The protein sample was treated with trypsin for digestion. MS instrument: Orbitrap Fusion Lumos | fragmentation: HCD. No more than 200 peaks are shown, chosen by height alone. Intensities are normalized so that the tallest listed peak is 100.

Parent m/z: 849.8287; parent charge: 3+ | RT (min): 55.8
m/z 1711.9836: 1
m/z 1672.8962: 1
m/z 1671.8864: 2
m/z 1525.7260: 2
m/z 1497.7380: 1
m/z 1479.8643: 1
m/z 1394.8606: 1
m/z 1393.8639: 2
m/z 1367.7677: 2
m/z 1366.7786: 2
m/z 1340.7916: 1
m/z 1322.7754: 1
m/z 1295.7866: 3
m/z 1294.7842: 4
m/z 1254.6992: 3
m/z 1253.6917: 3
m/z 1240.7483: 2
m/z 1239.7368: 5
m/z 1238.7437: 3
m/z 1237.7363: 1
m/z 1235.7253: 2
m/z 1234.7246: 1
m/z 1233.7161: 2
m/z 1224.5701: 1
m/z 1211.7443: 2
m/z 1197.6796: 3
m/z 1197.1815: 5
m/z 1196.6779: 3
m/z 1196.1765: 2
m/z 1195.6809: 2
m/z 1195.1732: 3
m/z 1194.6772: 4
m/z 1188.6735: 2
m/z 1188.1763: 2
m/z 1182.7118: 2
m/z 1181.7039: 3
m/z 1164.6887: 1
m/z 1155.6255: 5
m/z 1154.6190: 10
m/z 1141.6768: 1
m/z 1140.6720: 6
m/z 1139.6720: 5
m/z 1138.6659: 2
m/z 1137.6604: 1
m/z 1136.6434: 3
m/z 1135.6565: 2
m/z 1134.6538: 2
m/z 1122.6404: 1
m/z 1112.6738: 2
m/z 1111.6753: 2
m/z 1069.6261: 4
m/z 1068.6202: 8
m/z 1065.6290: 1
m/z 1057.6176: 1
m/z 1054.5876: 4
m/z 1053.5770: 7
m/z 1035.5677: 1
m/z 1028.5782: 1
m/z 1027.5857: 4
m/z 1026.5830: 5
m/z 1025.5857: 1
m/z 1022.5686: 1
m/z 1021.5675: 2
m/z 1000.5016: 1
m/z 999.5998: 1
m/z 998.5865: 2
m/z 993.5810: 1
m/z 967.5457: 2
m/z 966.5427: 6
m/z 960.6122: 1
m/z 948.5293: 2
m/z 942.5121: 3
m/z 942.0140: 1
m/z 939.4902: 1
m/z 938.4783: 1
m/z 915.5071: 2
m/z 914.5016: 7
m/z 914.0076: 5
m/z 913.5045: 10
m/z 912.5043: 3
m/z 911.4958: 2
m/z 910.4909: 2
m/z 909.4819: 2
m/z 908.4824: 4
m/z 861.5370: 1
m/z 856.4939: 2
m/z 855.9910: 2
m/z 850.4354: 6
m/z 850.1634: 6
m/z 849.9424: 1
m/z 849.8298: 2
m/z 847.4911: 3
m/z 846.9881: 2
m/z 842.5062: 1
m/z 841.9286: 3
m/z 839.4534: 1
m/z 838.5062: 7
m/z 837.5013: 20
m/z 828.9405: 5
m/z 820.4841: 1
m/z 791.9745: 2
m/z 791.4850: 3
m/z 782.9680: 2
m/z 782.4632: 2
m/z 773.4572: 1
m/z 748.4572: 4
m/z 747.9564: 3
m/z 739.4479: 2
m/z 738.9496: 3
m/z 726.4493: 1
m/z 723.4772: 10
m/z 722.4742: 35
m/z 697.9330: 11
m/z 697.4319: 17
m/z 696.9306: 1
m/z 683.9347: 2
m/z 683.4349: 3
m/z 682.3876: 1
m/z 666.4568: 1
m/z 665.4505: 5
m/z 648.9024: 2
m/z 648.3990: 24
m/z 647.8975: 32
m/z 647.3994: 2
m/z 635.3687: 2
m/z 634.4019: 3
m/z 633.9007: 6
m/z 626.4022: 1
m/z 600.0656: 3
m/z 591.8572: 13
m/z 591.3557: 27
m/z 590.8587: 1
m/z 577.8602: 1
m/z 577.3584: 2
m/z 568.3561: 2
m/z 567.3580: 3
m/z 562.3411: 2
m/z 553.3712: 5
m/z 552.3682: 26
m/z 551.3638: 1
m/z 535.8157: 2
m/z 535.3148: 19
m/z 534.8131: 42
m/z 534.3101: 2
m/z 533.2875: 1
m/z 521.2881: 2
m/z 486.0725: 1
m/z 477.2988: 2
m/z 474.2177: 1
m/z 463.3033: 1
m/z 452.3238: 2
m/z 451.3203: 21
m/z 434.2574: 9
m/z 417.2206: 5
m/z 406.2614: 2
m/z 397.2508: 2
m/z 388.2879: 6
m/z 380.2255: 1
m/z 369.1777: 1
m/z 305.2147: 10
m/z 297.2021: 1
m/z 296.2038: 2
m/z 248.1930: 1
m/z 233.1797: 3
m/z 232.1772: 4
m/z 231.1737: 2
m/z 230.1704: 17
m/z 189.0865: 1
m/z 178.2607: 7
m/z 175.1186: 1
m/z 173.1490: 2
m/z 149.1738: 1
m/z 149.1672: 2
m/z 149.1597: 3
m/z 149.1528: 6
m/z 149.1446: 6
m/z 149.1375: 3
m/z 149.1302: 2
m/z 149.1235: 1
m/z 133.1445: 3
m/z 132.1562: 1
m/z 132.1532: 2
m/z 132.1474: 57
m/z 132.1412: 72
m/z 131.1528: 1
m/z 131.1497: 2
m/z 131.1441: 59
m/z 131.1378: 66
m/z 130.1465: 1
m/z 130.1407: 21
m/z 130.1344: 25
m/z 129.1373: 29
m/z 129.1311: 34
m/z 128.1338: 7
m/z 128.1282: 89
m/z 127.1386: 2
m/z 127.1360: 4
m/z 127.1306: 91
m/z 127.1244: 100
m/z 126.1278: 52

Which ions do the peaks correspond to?
451.3203 y1+ +K(+304.21); 552.3682 y2+ +T; 665.4505 y3+ +I; 722.4742 y4+ +G; 837.5013 y5+ +D; 966.5427 y6+ +E; 1053.5770 y7+ +S; 1154.6190 y8+ +T; 1253.6917 y9+ +V; 1366.7786 y10+ +L; 1479.8643 y11+ +I; 1057.6176 y14++ +SK(+304.21)D; 434.2574 b1+ +(+304.21)-E; 521.2881 b2+ +S; 477.2988 b3++ +K(+304.21); 1068.6202 b4+ +D; 534.8131 b4++; 1181.7039 b5+ +I; 591.3557 b5++; 1294.7842 b6+ +L; 647.8975 b6++; 1393.8639 b7+ +V; 697.4319 b7++; 747.9564 b8++ +T; 855.9910 b10++ +SE; 913.5045 b11++ +D; 942.0140 b12++ +G; 948.5293 y6-H2O+; 1035.5677 y7-H2O+; 738.9496 b8-H2O++; 782.4632 b9-H2O++; 846.9881 b10-H2O++; 406.2614 a1+; 849.8298 prec+++; 189.0865 internal TS; 635.3687 internal SK(+304.21)D; 748.4572 internal SK(+304.21)DI; 305.2147 intact tag; 126.1278 reporter; 127.1244 reporter; 127.1306 reporter; 127.1360 reporter; 127.1386 reporter; 128.1282 reporter; 128.1338 reporter; 129.1311 reporter; 129.1373 reporter; 130.1344 reporter; 130.1407 reporter; 130.1465 reporter; 131.1378 reporter; 131.1441 reporter; 131.1497 reporter; 132.1412 reporter; 132.1474 reporter; 132.1532 reporter; 133.1445 reporter; 452.3238 y1+ iso1; 535.3148 b4++ iso1; 535.8157 b4++ iso2; 553.3712 y2+ iso1; 591.8572 b5++ iso1; 648.3990 b6++ iso1; 648.9024 b6++ iso2; 666.4568 y3+ iso1; 697.9330 b7++ iso1; 723.4772 y4+ iso1; 739.4479 b8-H2O++ iso1; 782.9680 b9-H2O++ iso1; 838.5062 y5+ iso1; 856.4939 b10++ iso1; 914.0076 b11++ iso1; 914.5016 b11++ iso2; 967.5457 y6+ iso1; 1054.5876 y7+ iso1; 1069.6261 b4+ iso1; 1155.6255 y8+ iso1; 1182.7118 b5+ iso1; 1254.6992 y9+ iso1; 1295.7866 b6+ iso1; 1394.8606 b7+ iso1

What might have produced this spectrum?
(+304.21)-ESK(+304.21)DILVTSEDGITK(+304.21)
Est. probability: 99%

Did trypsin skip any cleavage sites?
1 skipped, after K3.

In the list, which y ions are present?
y1, y2, y3, y4, y5, y6, y7, y8, y9, y10, y11 and y14.

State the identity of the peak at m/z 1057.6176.
m/z 1057.6176 = y14++; the last 14 residues (SKDILVTSEDGITK), charge 2+.